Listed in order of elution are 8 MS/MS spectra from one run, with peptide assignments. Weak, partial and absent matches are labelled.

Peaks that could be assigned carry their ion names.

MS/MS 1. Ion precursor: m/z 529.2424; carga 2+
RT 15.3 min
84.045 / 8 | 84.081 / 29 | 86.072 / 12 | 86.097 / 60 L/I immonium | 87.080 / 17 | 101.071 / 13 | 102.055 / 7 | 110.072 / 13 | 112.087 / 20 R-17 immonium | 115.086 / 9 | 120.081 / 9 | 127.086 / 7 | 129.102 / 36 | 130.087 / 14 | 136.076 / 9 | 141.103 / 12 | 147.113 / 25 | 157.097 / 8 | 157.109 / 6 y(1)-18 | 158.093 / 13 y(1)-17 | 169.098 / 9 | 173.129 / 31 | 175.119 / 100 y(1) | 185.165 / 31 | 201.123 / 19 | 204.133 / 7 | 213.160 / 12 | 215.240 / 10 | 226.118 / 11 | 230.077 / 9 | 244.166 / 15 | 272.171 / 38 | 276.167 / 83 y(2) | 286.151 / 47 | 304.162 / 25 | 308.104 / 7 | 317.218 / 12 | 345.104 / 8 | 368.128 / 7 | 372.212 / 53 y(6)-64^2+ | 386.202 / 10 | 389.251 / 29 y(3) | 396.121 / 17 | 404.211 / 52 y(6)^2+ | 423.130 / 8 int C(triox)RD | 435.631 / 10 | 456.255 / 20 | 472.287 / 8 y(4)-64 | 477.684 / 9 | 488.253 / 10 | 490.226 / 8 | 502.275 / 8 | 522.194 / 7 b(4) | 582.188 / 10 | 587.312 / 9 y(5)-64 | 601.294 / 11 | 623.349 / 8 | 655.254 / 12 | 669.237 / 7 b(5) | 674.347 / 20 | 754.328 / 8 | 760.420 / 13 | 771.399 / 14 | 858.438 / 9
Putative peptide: VC(triox)RDM(ox)ITR (prob. 85%)
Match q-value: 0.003
Precursor neutral mass: 1056.470 Da

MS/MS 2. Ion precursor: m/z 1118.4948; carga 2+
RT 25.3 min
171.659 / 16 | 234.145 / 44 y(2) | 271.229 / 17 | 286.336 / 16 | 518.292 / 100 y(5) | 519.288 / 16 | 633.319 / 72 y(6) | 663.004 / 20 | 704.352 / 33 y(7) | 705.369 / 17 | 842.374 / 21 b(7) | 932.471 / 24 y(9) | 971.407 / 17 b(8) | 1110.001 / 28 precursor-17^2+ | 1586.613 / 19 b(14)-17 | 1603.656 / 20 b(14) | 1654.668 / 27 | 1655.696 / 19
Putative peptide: QAQQDRDEM(ox)ADEVAN(deam)GNLSK (prob. 90%)
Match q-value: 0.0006
Precursor neutral mass: 2234.975 Da

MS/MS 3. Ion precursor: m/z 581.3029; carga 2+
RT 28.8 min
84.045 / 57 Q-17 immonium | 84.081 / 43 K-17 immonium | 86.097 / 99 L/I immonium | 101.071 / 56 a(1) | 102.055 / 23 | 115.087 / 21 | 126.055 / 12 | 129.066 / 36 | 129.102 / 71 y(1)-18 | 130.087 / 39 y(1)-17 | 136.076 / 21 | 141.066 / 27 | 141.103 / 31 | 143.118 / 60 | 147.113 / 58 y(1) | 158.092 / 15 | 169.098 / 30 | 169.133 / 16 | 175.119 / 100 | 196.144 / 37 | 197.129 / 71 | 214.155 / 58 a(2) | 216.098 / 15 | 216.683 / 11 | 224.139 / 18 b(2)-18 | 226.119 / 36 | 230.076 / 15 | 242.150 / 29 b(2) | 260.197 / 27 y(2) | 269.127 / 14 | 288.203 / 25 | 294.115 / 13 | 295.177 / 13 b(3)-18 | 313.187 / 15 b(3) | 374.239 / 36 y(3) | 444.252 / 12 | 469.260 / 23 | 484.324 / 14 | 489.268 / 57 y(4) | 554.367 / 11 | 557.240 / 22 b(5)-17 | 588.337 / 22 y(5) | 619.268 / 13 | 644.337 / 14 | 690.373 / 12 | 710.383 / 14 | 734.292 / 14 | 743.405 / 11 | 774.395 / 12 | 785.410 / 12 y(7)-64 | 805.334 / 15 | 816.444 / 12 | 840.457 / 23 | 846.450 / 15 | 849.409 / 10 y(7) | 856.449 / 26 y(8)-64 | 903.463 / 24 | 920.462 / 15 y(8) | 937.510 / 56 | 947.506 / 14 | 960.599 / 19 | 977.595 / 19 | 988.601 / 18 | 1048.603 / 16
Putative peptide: QLANM(ox)VN(deam)NLK (prob. 95%)
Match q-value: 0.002
Precursor neutral mass: 1160.591 Da

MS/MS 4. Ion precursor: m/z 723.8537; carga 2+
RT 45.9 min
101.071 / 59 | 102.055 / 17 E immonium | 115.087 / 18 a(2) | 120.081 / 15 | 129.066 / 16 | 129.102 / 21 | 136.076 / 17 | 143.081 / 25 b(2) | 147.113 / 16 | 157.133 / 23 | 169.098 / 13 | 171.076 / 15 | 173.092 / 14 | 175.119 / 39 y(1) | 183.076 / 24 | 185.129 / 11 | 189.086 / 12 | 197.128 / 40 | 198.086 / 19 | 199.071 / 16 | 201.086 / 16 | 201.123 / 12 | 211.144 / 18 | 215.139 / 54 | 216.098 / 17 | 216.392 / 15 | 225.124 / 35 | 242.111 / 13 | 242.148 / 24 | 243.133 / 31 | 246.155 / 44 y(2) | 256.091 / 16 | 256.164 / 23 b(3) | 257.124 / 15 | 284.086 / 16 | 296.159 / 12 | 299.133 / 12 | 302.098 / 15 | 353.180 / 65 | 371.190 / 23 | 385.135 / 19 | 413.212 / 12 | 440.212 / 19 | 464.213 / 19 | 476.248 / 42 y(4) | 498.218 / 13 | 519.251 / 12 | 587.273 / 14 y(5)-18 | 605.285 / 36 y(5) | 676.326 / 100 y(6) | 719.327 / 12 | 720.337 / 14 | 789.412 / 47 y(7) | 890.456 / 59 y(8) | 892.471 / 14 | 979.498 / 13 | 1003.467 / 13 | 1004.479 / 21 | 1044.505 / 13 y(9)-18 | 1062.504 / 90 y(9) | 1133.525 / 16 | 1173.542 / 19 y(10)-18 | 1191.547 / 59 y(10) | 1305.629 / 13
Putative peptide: AALED(cam)TLAETEAR (prob. 75%)
Precursor neutral mass: 1445.693 Da

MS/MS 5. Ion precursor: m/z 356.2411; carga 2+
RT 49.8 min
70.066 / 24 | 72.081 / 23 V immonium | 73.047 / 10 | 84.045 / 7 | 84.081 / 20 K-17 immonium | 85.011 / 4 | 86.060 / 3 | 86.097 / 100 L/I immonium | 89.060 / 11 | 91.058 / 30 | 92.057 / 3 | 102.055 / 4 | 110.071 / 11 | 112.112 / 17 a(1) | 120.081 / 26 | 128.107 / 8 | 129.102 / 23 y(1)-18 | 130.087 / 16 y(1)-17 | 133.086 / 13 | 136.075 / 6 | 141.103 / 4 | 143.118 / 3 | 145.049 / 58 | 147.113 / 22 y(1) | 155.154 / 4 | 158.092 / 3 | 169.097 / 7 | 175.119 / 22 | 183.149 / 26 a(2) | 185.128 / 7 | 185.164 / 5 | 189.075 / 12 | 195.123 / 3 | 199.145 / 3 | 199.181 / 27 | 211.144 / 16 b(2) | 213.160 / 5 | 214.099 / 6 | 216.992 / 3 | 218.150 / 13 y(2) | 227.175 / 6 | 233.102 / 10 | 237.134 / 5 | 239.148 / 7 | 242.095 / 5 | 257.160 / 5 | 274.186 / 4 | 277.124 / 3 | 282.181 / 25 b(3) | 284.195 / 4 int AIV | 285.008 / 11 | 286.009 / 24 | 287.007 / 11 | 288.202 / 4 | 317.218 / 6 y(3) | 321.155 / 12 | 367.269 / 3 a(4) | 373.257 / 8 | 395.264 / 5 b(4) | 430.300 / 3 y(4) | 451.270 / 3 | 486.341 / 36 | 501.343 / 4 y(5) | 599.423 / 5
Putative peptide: (+26)-LAAIVAK (prob. 85%)
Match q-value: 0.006
Precursor neutral mass: 710.468 Da

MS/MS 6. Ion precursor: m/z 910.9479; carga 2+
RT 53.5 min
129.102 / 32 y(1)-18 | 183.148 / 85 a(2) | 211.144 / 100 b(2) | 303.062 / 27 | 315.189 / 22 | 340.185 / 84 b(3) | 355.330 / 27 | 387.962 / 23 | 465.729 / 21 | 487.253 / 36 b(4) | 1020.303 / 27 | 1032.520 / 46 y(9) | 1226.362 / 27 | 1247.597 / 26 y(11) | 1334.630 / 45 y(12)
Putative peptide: (+26)-LAEFSSQAAEEEEKVK (prob. 40%)
Precursor neutral mass: 1819.881 Da

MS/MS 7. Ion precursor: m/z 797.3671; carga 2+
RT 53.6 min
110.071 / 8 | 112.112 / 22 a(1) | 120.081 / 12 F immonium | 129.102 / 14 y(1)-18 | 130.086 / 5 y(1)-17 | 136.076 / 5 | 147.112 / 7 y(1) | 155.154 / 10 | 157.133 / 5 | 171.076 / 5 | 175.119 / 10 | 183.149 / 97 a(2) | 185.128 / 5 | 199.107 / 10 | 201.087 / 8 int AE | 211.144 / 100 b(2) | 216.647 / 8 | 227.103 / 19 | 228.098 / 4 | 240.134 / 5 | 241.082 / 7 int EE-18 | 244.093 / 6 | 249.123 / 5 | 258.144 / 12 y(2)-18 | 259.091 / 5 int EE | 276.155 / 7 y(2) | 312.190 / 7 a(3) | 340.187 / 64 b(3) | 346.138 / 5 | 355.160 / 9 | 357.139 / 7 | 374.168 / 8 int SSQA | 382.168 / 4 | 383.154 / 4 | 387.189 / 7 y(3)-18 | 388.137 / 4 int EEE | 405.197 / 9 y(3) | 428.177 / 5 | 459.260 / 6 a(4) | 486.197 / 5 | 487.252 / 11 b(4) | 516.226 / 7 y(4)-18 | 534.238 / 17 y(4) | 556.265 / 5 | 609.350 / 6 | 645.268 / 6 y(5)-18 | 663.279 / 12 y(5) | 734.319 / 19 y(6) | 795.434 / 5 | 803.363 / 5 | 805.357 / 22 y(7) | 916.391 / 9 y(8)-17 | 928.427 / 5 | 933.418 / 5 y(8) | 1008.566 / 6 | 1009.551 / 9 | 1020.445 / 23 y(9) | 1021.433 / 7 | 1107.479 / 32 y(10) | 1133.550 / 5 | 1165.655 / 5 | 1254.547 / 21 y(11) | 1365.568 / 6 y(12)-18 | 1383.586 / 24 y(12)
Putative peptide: (+26)-LAEFSSQAAEEEEK (prob. 85%)
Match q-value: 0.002
Precursor neutral mass: 1592.720 Da

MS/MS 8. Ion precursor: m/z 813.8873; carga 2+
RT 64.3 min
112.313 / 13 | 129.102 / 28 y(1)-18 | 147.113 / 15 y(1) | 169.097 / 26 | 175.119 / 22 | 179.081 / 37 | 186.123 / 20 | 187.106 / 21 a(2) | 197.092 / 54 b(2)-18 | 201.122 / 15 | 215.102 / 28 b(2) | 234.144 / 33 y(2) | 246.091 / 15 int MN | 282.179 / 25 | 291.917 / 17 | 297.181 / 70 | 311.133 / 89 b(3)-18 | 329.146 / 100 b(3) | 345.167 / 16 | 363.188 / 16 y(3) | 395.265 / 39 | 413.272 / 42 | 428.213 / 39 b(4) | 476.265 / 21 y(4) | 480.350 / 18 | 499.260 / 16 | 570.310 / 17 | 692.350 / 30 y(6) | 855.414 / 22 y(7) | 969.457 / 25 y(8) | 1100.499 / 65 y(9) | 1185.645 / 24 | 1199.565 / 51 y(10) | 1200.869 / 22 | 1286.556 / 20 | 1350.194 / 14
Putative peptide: (ac)-ATNVVMNYSEIESK (prob. 85%)
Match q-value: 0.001
Precursor neutral mass: 1625.760 Da

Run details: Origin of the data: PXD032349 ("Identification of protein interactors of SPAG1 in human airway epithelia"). Organism of origin: Homo sapiens. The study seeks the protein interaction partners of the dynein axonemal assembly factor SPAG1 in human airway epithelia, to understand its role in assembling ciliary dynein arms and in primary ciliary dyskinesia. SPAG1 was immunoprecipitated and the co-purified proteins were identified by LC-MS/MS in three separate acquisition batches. Digest: trypsin. Mass spectrometer Q Exactive HF, fragmentation HCD.